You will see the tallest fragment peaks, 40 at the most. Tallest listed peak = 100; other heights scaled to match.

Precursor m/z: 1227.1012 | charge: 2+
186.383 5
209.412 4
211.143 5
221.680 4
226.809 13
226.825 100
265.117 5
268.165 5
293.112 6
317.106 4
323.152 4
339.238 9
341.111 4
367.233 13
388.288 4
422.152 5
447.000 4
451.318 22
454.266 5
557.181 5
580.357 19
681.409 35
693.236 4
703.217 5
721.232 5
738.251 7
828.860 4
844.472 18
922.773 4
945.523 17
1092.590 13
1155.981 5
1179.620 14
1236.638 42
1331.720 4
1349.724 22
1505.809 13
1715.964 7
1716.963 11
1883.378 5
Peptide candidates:
1. YEEDNSPLGVIGSFTYTEK[TMTpro], 99%
Precursor error: -3.7 ppm | Backbone bonds with an ion: 13 of 18 | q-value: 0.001 | Stretches of unproven order: Y1-E2, D4-S6, P7-L8, G9-V10
Peak identities: y1 451.318 | y2 580.357 | y3 681.409 | y4 844.472 | y5 945.523 | y6 1092.590 | y7 1179.620 | y8 1236.638 | y9 1349.724 | y11 1505.809 | y13 1715.964 | b2 293.112 | b3 422.152 | b6 738.251 | y9-H2O 1331.720 | b6-NH3 721.232 | a2 265.117 | int(PL) 211.143 | int(PLG) 268.165 | int(DNS) 317.106 | int(PLGV) 367.233 | y13 M+1 1716.963

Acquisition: The proteins were cleaved with trypsin. Note that the instrument was Orbitrap Fusion Lumos.